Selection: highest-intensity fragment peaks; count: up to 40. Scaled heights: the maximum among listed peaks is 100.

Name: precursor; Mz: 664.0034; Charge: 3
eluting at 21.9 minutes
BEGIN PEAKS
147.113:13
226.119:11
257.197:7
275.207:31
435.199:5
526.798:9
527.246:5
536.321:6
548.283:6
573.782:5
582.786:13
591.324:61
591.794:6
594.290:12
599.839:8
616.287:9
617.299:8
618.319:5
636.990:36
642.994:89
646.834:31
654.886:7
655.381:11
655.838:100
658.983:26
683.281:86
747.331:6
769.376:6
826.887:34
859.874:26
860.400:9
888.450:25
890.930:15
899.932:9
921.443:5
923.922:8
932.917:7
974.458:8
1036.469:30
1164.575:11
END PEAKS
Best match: RASSEDTLNKPGSASSGVAR, 0.60
Precursor neutral mass: 1988.988 Da
Peak labels:
591.794: b11-NH3 2+
747.331: b7
860.400: b8
888.450: y10
899.932: b19-NH3 2+
974.458: b9

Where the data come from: Sample species: Mus musculus. Digest: trypsin. Peptides were fragmented with HCD and the spectra were recorded on Q Exactive HF-X.